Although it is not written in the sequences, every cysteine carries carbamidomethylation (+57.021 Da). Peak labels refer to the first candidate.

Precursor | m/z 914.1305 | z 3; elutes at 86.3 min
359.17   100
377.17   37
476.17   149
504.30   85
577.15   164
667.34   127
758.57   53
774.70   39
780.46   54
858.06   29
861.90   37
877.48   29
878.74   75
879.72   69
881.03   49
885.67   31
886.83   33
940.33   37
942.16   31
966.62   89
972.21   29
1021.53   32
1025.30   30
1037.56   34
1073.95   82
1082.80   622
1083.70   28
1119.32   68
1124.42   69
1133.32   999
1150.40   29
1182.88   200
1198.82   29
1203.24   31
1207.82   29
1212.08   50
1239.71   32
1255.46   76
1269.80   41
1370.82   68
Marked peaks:
* 359.17 = b3-H2O
* 377.17 = b3
* 476.17 = b4
* 504.30 = y5
* 577.15 = b5
* 667.34 = y6
* 758.57 = b13-H2O²⁺
* 780.46 = y7
* 877.48 = y8-H2O
* 966.62 = y9
* 972.21 = b17-H2O²⁺
* 1037.56 = b18²⁺
* 1073.95 = y19-H2O²⁺ or y19-NH3²⁺
* 1082.80 = y19²⁺
* 1119.32 = b19²⁺
* 1133.32 = y20²⁺
* 1182.88 = y21²⁺
* 1207.82 = y11
* 1239.71 = b11-H2O
* 1255.46 = b22²⁺
Peptide: [Formyl]-YGQVTPLEIDILYQLADLYNASGR
Conf.: very low, 35%

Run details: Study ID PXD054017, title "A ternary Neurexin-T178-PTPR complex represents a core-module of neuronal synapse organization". The study's record names Mus musculus and Rattus norvegicus. Sample details: material: brain membrane fraction; treatment: affinity purification with anti-RTN4R; method: Orbitrap Elite, CID top10. Proteins were digested with trypsin. Fragment masses are of low resolution, good to about 0.5 m/z.